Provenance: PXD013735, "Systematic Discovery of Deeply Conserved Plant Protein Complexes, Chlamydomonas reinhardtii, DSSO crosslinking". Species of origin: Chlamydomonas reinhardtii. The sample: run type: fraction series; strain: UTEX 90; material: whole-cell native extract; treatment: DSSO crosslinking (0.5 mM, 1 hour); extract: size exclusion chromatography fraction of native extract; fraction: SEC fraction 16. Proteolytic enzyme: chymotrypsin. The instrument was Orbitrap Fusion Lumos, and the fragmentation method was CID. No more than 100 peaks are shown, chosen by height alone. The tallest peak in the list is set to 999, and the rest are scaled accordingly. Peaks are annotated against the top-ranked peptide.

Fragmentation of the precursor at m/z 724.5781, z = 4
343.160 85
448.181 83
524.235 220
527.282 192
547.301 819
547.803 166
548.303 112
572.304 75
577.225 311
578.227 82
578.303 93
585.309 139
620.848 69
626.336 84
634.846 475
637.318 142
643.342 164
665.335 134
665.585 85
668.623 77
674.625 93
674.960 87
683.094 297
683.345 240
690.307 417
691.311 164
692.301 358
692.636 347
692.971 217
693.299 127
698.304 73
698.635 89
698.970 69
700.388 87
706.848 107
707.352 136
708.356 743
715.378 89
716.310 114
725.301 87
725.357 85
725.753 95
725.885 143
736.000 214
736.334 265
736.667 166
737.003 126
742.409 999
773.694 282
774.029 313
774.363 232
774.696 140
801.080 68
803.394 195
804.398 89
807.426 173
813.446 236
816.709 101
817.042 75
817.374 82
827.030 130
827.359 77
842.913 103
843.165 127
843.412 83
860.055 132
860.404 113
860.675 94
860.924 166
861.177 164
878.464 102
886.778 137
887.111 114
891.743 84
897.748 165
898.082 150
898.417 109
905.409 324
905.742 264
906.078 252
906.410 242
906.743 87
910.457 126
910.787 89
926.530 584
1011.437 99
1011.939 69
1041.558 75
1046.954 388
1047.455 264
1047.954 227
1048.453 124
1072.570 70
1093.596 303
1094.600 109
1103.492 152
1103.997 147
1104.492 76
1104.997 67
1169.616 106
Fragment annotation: 448.181 -> y3 +EHY, 577.225 -> y4 +E, 690.307 -> y5 +I, 803.394 -> y6 +L, 827.030 -> y22(3+), 860.055 -> y23(3+) +V, 897.748 -> y24(3+) +L, 1011.437 -> b19(2+), 674.625 -> b19(3+), 1046.954 -> b20(2+) +A, 698.304 -> b20(3+), 1103.492 -> b21(2+) +L, 736.000 -> b21(3+), 773.694 -> b22(3+) +I, 816.709 -> b23(3+) +E, 905.409 -> b25(3+) +EH, 578.227 -> y4 isotope, 674.960 -> b19(3+) isotope, 691.311 -> y5 isotope, 698.635 -> b20(3+) isotope, 698.970 -> b20(3+) 2nd isotope, 736.334 -> b21(3+) isotope, 736.667 -> b21(3+) 2nd isotope, 737.003 -> b21(3+) 3rd isotope, 774.029 -> b22(3+) isotope, 774.363 -> b22(3+) 2nd isotope, 774.696 -> b22(3+) 3rd isotope, 804.398 -> y6 isotope, 817.042 -> b23(3+) isotope, 817.374 -> b23(3+) 2nd isotope, 827.359 -> y22(3+) isotope, 898.082 -> y24(3+) isotope, 898.417 -> y24(3+) 2nd isotope, 905.742 -> b25(3+) isotope, 906.078 -> b25(3+) 2nd isotope, 906.410 -> b25(3+) 3rd isotope, 1011.939 -> b19(2+) isotope, 1047.455 -> b20(2+) isotope, 1047.954 -> b20(2+) 2nd isotope, 1048.453 -> b20(2+) 3rd isotope, 1103.997 -> b21(2+) isotope, 1104.492 -> b21(2+) 2nd isotope, 1104.997 -> b21(2+) 3rd isotope
Leading candidate: GM[+15.9949]LVTC[+57.0215]DAGREDRAGDEATALIEEHY
Match probability: 0.90
Theoretical neutral mass: 2894.2811 Da
Mass error: +0.8 ppm
Explained intensity: 40%
Protein match: THUMP domain-containing protein (CHLRE_14g629550v5, A0A2K3CYK3)
Location: 62-87